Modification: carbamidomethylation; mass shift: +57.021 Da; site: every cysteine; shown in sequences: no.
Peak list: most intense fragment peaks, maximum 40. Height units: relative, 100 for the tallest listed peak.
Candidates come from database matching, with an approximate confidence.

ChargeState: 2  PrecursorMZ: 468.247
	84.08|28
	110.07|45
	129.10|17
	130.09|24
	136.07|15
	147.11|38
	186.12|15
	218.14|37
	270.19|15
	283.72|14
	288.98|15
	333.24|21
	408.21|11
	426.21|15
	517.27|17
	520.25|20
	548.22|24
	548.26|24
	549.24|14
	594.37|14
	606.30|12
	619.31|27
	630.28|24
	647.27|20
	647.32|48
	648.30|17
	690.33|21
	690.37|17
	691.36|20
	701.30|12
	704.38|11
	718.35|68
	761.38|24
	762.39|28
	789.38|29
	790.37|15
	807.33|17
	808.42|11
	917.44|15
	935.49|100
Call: RMMEVAAK
Est. probability: 99%
Calculated mass: 934.4728 Da | Intensity explained: 59% | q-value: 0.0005 | Observed mass: 934.479 Da | Residues the ladder does not order: R1-E4
Fragment annotation:
	84.08|28 = immonium K-NH3
	110.07|45 = n/a
	129.10|17 = y1-H2O
	130.09|24 = y1-NH3
	136.07|15 = n/a
	147.11|38 = y1
	186.12|15 = y4-NH3++
	218.14|37 = y2
	270.19|15 = n/a
	283.72|14 = n/a
	288.98|15 = n/a
	333.24|21 = n/a
	408.21|11 = n/a
	426.21|15 = n/a
	517.27|17 = n/a
	520.25|20 = a4
	548.22|24 = b4
	548.26|24 = n/a
	549.24|14 = n/a
	594.37|14 = n/a
	606.30|12 = n/a
	619.31|27 = a5
	630.28|24 = b5-NH3
	647.27|20 = n/a
	647.32|48 = b5
	648.30|17 = n/a
	690.33|21 = n/a
	690.37|17 = n/a
	691.36|20 = n/a
	701.30|12 = b6-NH3
	704.38|11 = n/a
	718.35|68 = b6
	761.38|24 = y7-H2O
	762.39|28 = y7-NH3
	789.38|29 = b7
	790.37|15 = n/a
	807.33|17 = n/a
	808.42|11 = n/a
	917.44|15 = n/a
	935.49|100 = precursor

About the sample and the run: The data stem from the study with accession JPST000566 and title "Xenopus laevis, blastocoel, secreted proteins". The biological material was derived from Xenopus laevis. The sample was digested using trypsin.